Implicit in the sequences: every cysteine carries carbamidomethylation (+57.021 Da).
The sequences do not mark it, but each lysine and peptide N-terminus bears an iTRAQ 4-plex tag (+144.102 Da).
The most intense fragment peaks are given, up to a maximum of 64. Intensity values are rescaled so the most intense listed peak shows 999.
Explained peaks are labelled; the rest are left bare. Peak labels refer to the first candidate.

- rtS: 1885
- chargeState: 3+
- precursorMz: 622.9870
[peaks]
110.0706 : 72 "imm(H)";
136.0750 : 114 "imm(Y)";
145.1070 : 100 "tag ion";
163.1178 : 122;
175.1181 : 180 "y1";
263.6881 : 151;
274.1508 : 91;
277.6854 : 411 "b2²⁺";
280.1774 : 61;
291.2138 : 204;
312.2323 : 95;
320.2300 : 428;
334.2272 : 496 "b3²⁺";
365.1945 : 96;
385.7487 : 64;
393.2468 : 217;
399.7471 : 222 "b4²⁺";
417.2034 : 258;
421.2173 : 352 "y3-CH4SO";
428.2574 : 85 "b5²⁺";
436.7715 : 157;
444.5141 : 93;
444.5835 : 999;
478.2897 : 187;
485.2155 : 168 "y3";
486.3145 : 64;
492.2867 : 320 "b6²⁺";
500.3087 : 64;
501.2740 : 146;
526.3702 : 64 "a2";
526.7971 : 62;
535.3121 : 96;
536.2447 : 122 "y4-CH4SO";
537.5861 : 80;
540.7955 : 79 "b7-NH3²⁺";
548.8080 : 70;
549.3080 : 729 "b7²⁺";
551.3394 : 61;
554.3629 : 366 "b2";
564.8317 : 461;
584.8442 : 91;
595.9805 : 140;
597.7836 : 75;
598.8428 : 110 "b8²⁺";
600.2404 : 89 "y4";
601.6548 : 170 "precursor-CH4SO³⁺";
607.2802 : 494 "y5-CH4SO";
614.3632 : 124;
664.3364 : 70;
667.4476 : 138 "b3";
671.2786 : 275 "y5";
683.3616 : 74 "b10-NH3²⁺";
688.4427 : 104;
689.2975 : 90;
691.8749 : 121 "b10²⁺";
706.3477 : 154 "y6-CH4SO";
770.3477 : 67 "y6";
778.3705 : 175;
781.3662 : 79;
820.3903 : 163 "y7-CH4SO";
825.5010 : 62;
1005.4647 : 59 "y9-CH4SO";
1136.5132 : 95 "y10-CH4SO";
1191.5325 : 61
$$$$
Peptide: KHIMGQNVADYM[Oxidation]R
Estimated confidence: 99%
Chemical formula: C74[13C]6H131N23[15N]2O22S2; Monoisotopic mass: 1865.9484 Da; Precursor error: -4.9 ppm; Intensity explained: 52%; Cleavages seen: 10 of 12; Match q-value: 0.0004; Taxon: Homo sapiens; Neutral mass: 1865.939 Da; Residues the ladder does not order: K1-H2, Y11-M12

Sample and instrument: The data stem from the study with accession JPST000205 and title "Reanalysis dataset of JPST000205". Sample origin: Homo sapiens. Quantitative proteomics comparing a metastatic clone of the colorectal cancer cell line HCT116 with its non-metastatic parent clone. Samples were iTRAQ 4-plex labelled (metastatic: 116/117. Experimental condition: strain: HCT116; material: cells; health: colorectal cancer; itraq mix: metastatic clone (116, 117) vs non-metastatic parent clone (114, 115). Proteolytic enzyme: trypsin. The spectra were recorded on LTQ Orbitrap Velos.